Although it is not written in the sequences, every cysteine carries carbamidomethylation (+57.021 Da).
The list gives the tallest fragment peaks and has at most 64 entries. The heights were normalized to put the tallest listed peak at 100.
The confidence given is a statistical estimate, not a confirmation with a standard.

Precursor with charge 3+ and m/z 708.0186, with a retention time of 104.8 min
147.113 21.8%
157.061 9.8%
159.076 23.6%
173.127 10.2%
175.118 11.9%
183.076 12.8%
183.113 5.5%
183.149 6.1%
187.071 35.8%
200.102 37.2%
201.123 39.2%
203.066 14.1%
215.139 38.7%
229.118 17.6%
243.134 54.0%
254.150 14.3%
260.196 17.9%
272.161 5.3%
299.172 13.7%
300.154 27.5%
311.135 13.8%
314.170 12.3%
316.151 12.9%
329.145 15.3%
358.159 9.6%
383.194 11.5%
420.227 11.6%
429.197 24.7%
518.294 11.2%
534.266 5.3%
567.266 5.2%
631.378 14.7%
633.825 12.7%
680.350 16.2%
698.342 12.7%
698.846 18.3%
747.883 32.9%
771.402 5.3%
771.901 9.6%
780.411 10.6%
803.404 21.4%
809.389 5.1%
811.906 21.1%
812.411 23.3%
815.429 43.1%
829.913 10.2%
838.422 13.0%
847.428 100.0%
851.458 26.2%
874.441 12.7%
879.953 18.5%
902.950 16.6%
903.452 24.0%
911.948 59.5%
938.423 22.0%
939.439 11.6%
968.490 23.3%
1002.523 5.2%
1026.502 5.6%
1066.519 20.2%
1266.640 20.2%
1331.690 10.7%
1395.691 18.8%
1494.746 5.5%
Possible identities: {"ADLEAQVESLKEELM(+15.99)CLK": 0.99}
Modifications: oxidation on M15
Elemental formula: C89H152N22O33S2
Calculated monoisotopic mass: 2121.0334 Da
Share of listed intensity explained: 83%
Cleavages seen: 15 of 17
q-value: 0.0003
Order taken from the database: A1-D2, S9-L10
Explained peaks:
ion	m/z
y(1)	147.113
a(2)	159.076
int. SL-CO	173.127
int. SL-H2O	183.113
b(2)	187.071
int. AQ	200.102
int. SL	201.123
int. LE-CO	215.139
int. DL	229.118
int. LE	243.134
y(2)	260.196
a(3)	272.161
int. AQV	299.172
b(3)	300.154
int. EAQ-H2O	311.135
int. LEA	314.170
int. VES	316.151
int. EAQ	329.145
int. DLE	358.159
y(3)	420.227
b(4)	429.197
y(4)	567.266
y(10)++	633.825
y(5)	680.350
y(11)++	698.342
y(11)++ isotope	698.846
y(12)++	747.883
y(13)-NH3++	803.404
y(6)	809.389
y(13)++	811.906
y(13)++ isotope	812.411
y(14)-CH4SO++	815.429
y(14)-H2O++	838.422
y(14)++	847.428
y(15)-CH4SO++	879.953
y(15)-H2O++	902.950
y(15)-H2O++ isotope	903.452
y(15)++	911.948
y(7)	938.423
y(16)++	968.490
y(8)-CH4SO	1002.523
y(8)	1066.519
y(10)	1266.640
y(11)-CH4SO	1331.690
y(11)	1395.691
y(12)	1494.746

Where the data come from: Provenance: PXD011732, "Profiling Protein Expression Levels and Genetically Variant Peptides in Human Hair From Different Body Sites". The sample was prepared from Homo sapiens. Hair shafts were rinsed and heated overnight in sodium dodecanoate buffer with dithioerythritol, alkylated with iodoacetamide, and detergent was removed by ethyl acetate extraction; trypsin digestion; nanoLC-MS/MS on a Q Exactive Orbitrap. Proteins were subjected to digestion with trypsin. The instrument in this experiment was Q Exactive; ions were fragmented by HCD.